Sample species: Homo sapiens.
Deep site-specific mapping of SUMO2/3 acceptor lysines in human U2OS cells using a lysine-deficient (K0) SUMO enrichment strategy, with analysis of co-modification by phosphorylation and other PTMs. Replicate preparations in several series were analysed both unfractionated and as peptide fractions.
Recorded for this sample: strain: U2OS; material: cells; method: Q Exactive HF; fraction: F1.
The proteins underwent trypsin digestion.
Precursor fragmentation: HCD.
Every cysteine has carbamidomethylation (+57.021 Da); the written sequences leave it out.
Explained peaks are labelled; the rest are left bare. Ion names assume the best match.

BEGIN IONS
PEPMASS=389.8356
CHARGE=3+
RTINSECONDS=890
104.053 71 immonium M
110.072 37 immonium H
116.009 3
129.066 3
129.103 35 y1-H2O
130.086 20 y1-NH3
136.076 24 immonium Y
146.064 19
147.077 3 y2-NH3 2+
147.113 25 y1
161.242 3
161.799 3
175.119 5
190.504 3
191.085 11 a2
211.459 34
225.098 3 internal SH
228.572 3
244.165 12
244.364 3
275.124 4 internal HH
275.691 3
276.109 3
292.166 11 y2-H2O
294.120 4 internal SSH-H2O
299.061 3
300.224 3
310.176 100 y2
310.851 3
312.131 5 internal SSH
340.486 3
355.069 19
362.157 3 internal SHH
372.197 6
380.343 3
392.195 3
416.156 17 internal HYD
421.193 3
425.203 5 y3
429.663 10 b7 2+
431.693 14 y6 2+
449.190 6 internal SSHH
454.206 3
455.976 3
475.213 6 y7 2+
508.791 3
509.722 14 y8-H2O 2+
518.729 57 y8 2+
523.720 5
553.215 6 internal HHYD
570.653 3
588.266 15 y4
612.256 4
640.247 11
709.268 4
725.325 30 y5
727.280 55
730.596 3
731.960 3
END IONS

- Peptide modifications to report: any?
  The answer is no.

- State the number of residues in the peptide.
  Length: 9 residues.

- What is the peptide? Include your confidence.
  1. MSSHHYDYK (prob. 99%)

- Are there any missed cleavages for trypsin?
  Count: 0.

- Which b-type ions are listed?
  b7.